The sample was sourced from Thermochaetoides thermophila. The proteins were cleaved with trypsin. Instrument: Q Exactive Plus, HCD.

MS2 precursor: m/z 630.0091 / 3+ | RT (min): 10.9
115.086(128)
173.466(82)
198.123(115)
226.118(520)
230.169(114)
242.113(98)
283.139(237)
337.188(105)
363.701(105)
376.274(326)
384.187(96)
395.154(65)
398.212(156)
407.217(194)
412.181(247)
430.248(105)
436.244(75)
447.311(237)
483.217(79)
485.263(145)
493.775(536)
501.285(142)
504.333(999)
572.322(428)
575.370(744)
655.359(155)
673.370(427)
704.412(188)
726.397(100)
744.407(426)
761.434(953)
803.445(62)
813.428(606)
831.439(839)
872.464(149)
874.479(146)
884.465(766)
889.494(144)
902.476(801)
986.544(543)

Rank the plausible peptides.
* [TMT6plex]-AEAATASAPQGEAGAK[TMT6plex] (confidence 0.99)

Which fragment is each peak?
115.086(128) unassigned
173.466(82) unassigned
198.123(115) internal PQ-CO
226.118(520) internal PQ
230.169(114) cleaved tag
242.113(98) unassigned
283.139(237) internal PQG
337.188(105) unassigned
363.701(105) unassigned
376.274(326) y1
384.187(96) internal SAPQ
395.154(65) unassigned
398.212(156) unassigned
407.217(194) unassigned
412.181(247) internal PQGE
430.248(105) b2
436.244(75) y7-H2O²⁺
447.311(237) y2
483.217(79) internal PQGEA
485.263(145) y8-NH3²⁺
493.775(536) y8²⁺
501.285(142) b3
504.333(999) y3
572.322(428) b4
575.370(744) y4
655.359(155) b5-H2O
673.370(427) b5
704.412(188) y5
726.397(100) b6-H2O
744.407(426) b6
761.434(953) y6
803.445(62) a7
813.428(606) b7-H2O
831.439(839) b7
872.464(149) y7-NH3
874.479(146) a8
884.465(766) b8-H2O
889.494(144) y7
902.476(801) b8
986.544(543) y8

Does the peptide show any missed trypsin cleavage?
None were missed.